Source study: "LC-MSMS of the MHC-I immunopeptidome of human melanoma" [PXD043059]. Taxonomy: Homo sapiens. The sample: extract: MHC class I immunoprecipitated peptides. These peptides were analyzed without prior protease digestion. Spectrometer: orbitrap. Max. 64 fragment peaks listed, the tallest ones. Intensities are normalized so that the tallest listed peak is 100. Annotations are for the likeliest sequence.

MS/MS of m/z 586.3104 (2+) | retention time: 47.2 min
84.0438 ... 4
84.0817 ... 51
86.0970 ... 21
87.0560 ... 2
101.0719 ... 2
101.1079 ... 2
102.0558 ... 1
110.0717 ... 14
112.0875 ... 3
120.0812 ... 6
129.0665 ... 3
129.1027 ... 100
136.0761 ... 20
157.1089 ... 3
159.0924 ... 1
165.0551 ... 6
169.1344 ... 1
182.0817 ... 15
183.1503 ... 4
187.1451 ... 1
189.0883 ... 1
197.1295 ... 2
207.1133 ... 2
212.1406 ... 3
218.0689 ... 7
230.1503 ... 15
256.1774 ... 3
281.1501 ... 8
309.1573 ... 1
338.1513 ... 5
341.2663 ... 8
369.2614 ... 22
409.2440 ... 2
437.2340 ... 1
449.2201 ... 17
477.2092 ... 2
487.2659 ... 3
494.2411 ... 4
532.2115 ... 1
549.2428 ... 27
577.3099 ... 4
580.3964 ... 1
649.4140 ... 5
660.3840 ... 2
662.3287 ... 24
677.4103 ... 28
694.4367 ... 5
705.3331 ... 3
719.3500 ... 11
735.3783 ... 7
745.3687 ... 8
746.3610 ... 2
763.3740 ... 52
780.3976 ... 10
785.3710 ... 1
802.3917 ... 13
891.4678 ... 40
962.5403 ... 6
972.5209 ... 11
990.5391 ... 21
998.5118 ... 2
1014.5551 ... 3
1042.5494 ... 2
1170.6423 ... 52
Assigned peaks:
* 84.0817 = immonium K-17
* 86.0970 = immonium L/I
* 87.0560 = immonium N
* 101.1079 = immonium K
* 112.0875 = immonium R-17
* 136.0761 = immonium Y
* 182.0817 = y1
* 281.1501 = y2
* 409.2440 = y3
* 437.2340 = b7-18^2
* 532.2115 = b4-17
* 549.2428 = b4
* 577.3099 = precursor-18^2
* 662.3287 = b5
* 735.3783 = a6
* 745.3687 = b6-18
* 763.3740 = b6
* 891.4678 = b7
* 962.5403 = a8
* 972.5209 = b8-18
* 990.5391 = b8
Match: RYNDITKVY (99%)
Mods: none; Chemical formula: C53H82N14O16; Calculated monoisotopic mass: 1170.6033 Da; Precursor mass error: +2.5 ppm; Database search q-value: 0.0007; Protein: Large ribosomal subunit protein mL40 (MRPL40, Q9NQ50); Protein positions: 191-199; Organism: Homo sapiens; Neutral mass: 1170.606 Da; Order not shown by the fragments: R1-D4